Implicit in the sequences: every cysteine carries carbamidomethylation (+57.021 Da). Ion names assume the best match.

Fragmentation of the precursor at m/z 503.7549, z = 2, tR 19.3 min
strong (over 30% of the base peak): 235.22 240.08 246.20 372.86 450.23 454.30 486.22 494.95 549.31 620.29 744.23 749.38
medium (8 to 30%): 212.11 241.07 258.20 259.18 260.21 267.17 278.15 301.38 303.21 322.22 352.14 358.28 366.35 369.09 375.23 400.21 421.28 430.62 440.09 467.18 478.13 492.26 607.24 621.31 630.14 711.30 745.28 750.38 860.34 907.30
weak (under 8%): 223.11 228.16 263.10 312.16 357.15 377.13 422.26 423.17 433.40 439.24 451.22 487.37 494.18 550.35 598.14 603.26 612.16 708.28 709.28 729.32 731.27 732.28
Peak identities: 235.22 a(2), 240.08 y(4)^2, 263.10 b(2), 278.15 y(2), 372.86 y(6)^2, 377.13 y(3), 400.21 b(3), 454.30 y(7)^2, 478.13 y(4), 494.95 prec-H2O^2, 607.24 y(5), 612.16 b(5)-H2O, 630.14 b(5), 711.30 b(6)-H2O, 729.32 b(6), 744.23 y(6), 745.28 y(6) 13C, 860.34 b(7), 907.30 y(7)
Match: VYHETVMK
ID confidence: firm
Molecular formula: C45H71N11O13S
Calculated monoisotopic mass: 1005.4954 Da
Mass error: -0.1 ppm
Share of listed intensity explained: 41%
Precursor neutral mass: 1005.495 Da

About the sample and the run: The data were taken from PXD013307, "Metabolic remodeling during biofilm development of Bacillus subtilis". The biological material was derived from Bacillus subtilis subsp. subtilis NCIB 3610 = ATCC 6051 = DSM 10. Experimental condition: strain: NCIB 3610; material: pellicle biofilm cells; time: 28 h. Peptides were produced with trypsin as the protease. The spectra were recorded with HCD fragmentation. Fragment masses are of low resolution, good to about 0.5 m/z.